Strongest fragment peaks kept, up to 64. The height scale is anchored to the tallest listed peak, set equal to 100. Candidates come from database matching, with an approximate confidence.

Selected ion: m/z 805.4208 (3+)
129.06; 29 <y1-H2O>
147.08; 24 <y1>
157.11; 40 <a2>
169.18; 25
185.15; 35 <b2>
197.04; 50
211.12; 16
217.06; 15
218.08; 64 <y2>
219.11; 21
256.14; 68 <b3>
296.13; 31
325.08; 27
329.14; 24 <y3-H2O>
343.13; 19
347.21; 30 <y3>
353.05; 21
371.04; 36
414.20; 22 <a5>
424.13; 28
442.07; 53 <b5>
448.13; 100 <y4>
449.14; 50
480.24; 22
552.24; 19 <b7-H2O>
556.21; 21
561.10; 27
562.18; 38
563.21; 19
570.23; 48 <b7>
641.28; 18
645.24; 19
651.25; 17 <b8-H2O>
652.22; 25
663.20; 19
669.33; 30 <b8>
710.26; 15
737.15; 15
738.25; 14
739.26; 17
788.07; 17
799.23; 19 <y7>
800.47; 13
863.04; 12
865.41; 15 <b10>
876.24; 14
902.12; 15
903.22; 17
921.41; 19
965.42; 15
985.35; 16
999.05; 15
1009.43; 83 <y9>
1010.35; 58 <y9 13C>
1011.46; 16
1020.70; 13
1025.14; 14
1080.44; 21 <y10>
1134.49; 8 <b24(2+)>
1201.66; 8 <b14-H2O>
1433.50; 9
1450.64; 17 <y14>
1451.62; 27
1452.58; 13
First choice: AIAVSAGVPVVPGTDAPISC(triox)LTEAK
Est. probability: 85%
Alternative assignments: another sequence or form, 15%
Modifications: trioxidation on C20 | Calculated mass: 2413.2410 Da | Source protein: Pyruvate carboxylase (pc.L, A0A974D4L2) | Neutral mass: 2413.241 Da

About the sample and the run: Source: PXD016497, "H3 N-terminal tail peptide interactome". The origin of the sample is Xenopus laevis. The study asks why the histone variant H3.3, and in particular its serine 31, is required for Xenopus gastrulation. Biotinylated H3.3 N-terminal tail peptides (wild type, S31A, phospho-mimic S31D) were used as baits in pull-downs from interphase or mitotic Xenopus egg extracts to identify proteins attracted or repelled by the S31 change. Experimental condition: material: egg extract; extract: biotinylated H3.3 N-terminal tail peptide pull-down, streptavidin beads. The digesting enzyme was trypsin. Data were collected with HCD fragmentation on Orbitrap Fusion. Fragments were measured at unit resolution, so match them within 0.5 m/z.